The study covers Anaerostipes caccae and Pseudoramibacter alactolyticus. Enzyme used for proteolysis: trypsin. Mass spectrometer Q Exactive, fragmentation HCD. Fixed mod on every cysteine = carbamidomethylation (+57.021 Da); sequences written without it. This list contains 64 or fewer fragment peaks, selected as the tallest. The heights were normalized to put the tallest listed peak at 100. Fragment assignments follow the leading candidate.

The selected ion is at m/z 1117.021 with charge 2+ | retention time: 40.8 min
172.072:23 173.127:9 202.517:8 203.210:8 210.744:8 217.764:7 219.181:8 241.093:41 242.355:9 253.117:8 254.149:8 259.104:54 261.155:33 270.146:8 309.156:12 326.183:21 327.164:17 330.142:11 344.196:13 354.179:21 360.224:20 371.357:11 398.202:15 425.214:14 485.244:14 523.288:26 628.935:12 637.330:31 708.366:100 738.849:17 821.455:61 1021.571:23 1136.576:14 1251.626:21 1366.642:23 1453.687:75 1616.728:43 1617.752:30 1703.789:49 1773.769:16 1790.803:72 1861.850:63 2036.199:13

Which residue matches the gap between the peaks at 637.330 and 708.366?
Gap: 71.036 | Match: alanine (A) | Residue mass: 71.037

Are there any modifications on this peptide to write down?
No, none.

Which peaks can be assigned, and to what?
{"b2": 172.072, "b3-H2O": 241.093, "b3": 259.104, "y2": 261.155, "b4-H2O": 354.179, "y3": 360.224, "b5-H2O": 425.214, "y4": 523.288, "y5": 637.330, "y6": 708.366, "y7": 821.455, "y9": 1021.571, "y10": 1136.576, "y11": 1251.626, "y12": 1366.642, "y13": 1453.687, "y14": 1616.728, "y15": 1703.789, "y16-NH3": 1773.769, "y16": 1790.803, "y17": 1861.850}

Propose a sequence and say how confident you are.
GNSIASSYSDDDTVIANYVNK (almost certain)

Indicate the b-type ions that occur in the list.
b2 and b3.

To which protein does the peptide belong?
Bacterial pre-peptidase domain protein (ANACAC_00641, B0MAR5, Anaerostipes caccae), residues 158 to 178.

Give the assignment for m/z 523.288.
That peak, m/z 523.288, is y4: the last 4 residues (YVNK), charge 1+.